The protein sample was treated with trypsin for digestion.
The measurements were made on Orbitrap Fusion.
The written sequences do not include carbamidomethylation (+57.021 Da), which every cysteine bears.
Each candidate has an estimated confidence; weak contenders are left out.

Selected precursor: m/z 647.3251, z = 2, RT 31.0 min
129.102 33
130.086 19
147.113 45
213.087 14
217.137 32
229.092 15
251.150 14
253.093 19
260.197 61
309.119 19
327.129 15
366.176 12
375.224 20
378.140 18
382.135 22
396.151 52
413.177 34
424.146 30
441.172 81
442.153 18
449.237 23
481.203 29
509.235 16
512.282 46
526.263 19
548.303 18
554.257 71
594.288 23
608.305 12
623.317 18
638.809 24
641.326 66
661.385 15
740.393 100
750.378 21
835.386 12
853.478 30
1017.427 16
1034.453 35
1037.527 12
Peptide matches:
1. (pyro)-QTNNLVEHDLK - confident, 99%
PTMs: cyclisation to pyroglutamate on the N-terminus; Theoretical neutral mass: 1292.6361 Da; Intensity explained: 76%; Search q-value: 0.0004; Observed mass: 1292.636 Da; Residues the ladder does not order: Q1-T2
Ions assigned:
129.102 33 y1-18
130.086 19 y1-17
147.113 45 y1
213.087 14 b2
217.137 32 ?
229.092 15 internal NN
251.150 14 ?
253.093 19 internal HD
260.197 61 y2
309.119 19 b3-18
327.129 15 b3
366.176 12 internal VEH
375.224 20 y3
378.140 18 ?
382.135 22 internal EHD
396.151 52 ?
413.177 34 a4
424.146 30 b4-17
441.172 81 b4
442.153 18 ?
449.237 23 ?
481.203 29 internal VEHD
509.235 16 ?
512.282 46 y4
526.263 19 a5
548.303 18 ?
554.257 71 b5
594.288 23 ?
608.305 12 ?
623.317 18 y5-18
638.809 24 parent-17^2+
641.326 66 y5
661.385 15 ?
740.393 100 y6
750.378 21 ?
835.386 12 ?
853.478 30 y7
1017.427 16 b9-17
1034.453 35 b9
1037.527 12 ?